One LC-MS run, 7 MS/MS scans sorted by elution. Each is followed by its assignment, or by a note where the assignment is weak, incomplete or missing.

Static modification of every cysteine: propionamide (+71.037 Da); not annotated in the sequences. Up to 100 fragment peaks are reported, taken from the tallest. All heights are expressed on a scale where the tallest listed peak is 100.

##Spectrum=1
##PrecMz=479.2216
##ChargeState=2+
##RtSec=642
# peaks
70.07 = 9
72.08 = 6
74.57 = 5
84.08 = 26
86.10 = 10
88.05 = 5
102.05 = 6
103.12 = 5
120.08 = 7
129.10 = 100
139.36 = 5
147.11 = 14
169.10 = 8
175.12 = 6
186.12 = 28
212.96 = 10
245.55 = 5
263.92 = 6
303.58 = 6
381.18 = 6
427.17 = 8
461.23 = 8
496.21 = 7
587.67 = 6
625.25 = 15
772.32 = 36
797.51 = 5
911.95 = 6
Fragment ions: 147.11 [y1], 381.18 [y3], 496.21 [y4], 625.25 [y5], 772.32 [y6], 186.12 [b2], 129.10 [y1-H2O], 169.10 [b2-NH3], 84.08 [Imm-K-NH3], 102.05 [Imm-E], 120.08 [Imm-F]
Possible sequences:
* GKFEDM[Dioxidation]AK	90%

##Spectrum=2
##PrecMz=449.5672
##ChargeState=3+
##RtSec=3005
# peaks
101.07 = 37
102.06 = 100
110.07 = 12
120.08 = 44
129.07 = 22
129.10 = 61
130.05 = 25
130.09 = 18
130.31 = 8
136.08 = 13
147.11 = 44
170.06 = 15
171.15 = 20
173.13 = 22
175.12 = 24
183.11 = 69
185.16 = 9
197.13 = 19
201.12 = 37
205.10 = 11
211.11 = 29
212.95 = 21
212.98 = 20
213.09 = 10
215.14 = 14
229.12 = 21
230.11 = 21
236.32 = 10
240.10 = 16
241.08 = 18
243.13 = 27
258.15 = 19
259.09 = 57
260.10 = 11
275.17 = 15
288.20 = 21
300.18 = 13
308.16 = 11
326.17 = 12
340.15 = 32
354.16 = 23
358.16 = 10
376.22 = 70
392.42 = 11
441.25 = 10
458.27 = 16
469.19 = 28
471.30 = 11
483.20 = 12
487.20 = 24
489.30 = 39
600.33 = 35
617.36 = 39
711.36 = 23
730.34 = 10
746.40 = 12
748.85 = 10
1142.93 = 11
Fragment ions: 147.11 [y1], 275.17 [y2], 376.22 [y3], 489.30 [y4], 617.36 [y5], 746.40 [y6], 229.12 [b2], 358.16 [b3], 487.20 [b4], 129.10 [y1-H2O], 130.09 [y1-NH3], 258.15 [y2-NH3], 471.30 [y4-H2O], 600.33 [y5-NH3], 300.18 [y5-H2O^2], 211.11 [b2-H2O], 340.15 [b3-H2O], 469.19 [b4-H2O], 102.06 [a1], 201.12 [a2], 197.13 [LT-H2O internal], 215.14 [LT internal], 230.11 [TQ internal], 241.08 [EE-H2O internal], 243.13 [EL internal], 259.09 [EE internal], 101.07 [Imm-Q]
Possible sequences:
* EVEELEQLTQK isolated at M+1	99%

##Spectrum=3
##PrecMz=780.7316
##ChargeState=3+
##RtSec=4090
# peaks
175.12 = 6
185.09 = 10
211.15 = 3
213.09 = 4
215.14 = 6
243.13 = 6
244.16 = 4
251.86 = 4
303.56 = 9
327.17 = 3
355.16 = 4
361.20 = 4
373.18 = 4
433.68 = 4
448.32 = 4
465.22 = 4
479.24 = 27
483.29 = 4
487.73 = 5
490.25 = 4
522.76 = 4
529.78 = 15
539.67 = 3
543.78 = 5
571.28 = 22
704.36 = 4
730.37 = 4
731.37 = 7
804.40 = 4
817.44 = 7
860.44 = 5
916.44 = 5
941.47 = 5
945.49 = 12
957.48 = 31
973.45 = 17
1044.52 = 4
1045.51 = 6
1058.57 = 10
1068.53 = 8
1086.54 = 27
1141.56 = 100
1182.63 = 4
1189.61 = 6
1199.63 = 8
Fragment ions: 175.12 [y1], 361.20 [y2], 490.25 [y3], 731.37 [y5], 860.44 [y6], 957.48 [y7], 479.24 [y7^2], 1044.52 [y8], 522.76 [y8^2], 1141.56 [y9], 571.28 [y9^2], 243.13 [b2], 916.44 [b9], 973.45 [b10], 1086.54 [b11], 543.78 [b11^2], 1199.63 [b12], 704.36 [y12-NH3^2], 1068.53 [b11-H2O], 215.14 [a2], 185.09 [PS internal], 211.15 [IP internal]
Possible sequences:
* LENSKN[Deamidated]GTAGLIPSPELQEWR	80%
* LEN[Deamidated]SKNGTAGLIPSPELQEWR	15%
The site of the modification is ambiguous.

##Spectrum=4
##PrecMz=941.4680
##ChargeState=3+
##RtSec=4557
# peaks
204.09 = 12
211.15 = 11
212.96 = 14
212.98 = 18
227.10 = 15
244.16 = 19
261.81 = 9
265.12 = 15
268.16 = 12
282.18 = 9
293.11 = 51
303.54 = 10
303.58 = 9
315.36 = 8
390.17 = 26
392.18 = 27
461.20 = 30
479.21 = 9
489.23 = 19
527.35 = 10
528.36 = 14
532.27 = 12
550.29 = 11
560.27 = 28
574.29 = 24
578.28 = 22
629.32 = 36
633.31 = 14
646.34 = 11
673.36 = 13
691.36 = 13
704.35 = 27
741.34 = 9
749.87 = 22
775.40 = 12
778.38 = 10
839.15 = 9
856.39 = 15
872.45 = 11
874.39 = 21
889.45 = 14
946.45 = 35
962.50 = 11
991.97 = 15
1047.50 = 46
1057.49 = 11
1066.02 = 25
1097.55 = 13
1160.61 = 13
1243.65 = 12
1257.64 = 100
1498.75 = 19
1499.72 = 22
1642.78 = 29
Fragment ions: 532.27 [y4], 704.35 [y6], 775.40 [y7], 889.45 [y8], 946.45 [y9], 1047.50 [y10], 1160.61 [y11], 1257.64 [y12], 629.32 [y12^2], 1498.75 [y15], 749.87 [y15^2], 778.38 [y16^2], 1642.78 [y17], 1066.02 [y21^2], 293.11 [b2], 392.18 [b3], 479.21 [b4], 578.28 [b5], 691.36 [b6], 1057.49 [y21-NH3^2], 461.20 [b4-H2O], 560.27 [b5-H2O], 673.36 [b6-H2O], 265.12 [a2], 550.29 [a5], 211.15 [IP internal], 227.10 [PE internal], 390.17 [PEY internal], 489.23 [PEYV internal]
Possible sequences:
* YEVSVIPEYVSGPGSPLTGNAATEEVR isolated at M+1	99%

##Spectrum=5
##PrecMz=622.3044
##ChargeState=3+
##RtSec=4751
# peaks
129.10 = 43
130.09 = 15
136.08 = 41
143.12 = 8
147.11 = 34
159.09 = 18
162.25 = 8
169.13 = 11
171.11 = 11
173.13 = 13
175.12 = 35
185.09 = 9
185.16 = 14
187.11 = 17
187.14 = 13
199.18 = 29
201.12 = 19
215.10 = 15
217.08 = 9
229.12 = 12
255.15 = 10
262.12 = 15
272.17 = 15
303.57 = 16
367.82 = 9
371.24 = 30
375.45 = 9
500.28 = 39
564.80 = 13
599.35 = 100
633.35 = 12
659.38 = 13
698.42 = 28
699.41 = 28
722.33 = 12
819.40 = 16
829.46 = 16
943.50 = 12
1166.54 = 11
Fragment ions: 175.12 [y1], 272.17 [y2], 371.24 [y3], 500.28 [y4], 599.35 [y5], 698.42 [y6], 829.46 [y7], 943.50 [y8], 215.10 [b2], 255.15 [y2-NH3], 187.11 [a2], 201.12 [VE-CO internal], 217.08 [SE internal], 229.12 [VE internal], 262.12 [FN internal]
Possible sequences:
* VDSEENVFNMVVEVPR isolated at M+2	95%

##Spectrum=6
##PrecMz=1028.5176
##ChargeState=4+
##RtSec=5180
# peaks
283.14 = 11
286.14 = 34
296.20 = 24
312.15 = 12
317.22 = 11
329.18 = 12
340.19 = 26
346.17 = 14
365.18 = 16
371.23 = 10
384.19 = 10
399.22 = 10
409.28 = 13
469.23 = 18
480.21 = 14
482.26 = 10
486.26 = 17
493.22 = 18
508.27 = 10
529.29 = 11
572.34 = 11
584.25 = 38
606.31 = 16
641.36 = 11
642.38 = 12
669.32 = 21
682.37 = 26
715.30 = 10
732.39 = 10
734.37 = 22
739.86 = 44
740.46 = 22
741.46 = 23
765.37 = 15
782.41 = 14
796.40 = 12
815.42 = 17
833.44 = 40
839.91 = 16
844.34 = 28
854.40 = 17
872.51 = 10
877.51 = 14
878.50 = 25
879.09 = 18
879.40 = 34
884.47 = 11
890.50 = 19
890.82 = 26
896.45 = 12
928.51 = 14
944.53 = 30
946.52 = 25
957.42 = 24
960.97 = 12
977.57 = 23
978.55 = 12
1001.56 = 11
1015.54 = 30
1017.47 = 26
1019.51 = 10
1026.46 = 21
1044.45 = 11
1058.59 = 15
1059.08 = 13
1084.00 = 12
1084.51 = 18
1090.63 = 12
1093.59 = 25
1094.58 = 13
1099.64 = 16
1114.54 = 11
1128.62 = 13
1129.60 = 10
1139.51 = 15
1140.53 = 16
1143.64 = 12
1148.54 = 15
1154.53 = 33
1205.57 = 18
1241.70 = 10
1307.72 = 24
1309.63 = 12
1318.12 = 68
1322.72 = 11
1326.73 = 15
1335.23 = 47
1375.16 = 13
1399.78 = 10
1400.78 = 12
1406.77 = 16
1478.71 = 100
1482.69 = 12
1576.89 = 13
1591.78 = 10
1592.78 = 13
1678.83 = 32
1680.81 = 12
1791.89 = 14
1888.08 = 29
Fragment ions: 365.18 [y3], 480.21 [y4], 854.40 [y7], 1017.47 [y8], 1154.53 [y9], 1478.71 [y12], 739.86 [y12^2], 1591.78 [y13], 796.40 [y13^2], 1678.83 [y14], 839.91 [y14^2], 1791.89 [y15], 896.45 [y15^2], 960.97 [y16^2], 1084.00 [y18^2], 1148.54 [y19^2], 1318.12 [y22^2], 879.09 [y22^3], 493.22 [b4], 606.31 [b5], 734.37 [b6], 833.44 [b7], 946.52 [b8], 1139.51 [y19-H2O^2], 1309.63 [y22-NH3^2], 815.42 [b7-H2O], 928.51 [b8-H2O], 1015.54 [b9-H2O], 1128.62 [b10-H2O], 1129.60 [b10-NH3], 329.18 [LSQ internal], 340.19 [LPE internal], 584.25 [PEIED internal], 715.30 [PEIEDM internal], 1592.78 [y13 M+1]
Possible sequences:
* TLYDIQVLSLSQLPEIEDMEISLPNIHYFNIDMSK isolated at M+2	85%
* TLYDIQVLSLSQ[Deamidated]LPEIEDMEISLPNIHYFNIDMSK isolated at M+1	10%
Deamidation and a 13C precursor both add about 1 Da.

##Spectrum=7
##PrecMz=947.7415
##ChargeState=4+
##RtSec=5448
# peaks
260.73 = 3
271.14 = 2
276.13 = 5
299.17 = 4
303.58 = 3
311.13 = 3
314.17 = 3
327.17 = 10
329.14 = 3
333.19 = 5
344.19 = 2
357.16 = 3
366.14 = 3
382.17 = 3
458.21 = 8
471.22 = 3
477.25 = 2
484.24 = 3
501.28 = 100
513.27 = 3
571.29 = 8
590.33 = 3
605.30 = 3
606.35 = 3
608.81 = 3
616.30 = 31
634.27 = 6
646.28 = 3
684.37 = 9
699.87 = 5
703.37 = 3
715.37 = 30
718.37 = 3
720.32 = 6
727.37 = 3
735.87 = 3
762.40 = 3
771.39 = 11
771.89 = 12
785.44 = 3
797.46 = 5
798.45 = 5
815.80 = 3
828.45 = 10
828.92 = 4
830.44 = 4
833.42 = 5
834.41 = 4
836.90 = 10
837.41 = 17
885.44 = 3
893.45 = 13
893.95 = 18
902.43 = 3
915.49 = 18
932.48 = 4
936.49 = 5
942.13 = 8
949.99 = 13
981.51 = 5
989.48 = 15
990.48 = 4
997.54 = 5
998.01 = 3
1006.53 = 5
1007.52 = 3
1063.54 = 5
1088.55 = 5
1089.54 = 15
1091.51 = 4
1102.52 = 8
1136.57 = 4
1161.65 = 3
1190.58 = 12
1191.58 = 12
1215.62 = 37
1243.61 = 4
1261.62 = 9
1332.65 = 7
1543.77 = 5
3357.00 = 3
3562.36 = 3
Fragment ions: 333.19 [y3], 501.28 [y5], 616.30 [y6], 715.37 [y7], 828.45 [y8], 915.49 [y9], 1089.54 [y10], 1190.58 [y11], 1261.62 [y12], 1332.65 [y13], 382.17 [b3], 1102.52 [b10], 1215.62 [b11], 735.87 [b14^2], 771.39 [b15^2], 836.90 [b16^2], 893.45 [b17^2], 949.99 [b18^2], 1006.53 [b19^2], 484.24 [y5-NH3], 1243.61 [y12-H2O], 997.54 [b19-H2O^2], 998.01 [b19-NH3^2], 271.14 [QAA internal], 276.13 [FQ internal], 311.13 [EAQ-H2O internal], 314.17 [LEA internal], 327.17 [PTGA internal], 329.14 [EAQ internal], 458.21 [PTGAM internal], 571.29 [PTGAML internal], 771.89 [b15^2 M+1], 837.41 [b16^2 M+1], 893.95 [b17^2 M+1], 1191.58 [y11 M+1]
Possible sequences:
* SFFQAAAEHLLPTGAMLLLLEAQAATCSLVDPATGR isolated at M+3	95%

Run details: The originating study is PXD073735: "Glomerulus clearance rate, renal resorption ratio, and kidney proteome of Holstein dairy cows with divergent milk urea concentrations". Source organism: Bos taurus. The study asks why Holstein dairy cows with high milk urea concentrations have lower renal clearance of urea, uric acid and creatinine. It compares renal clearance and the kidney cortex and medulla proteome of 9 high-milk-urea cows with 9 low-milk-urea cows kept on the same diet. Recorded for this sample: strain: German Holstein; material: kidney cortex and medulla; medium: total mixed ration, 15% crude protein. Protease: trypsin. Measurements were performed with Q Exactive HF as the instrument.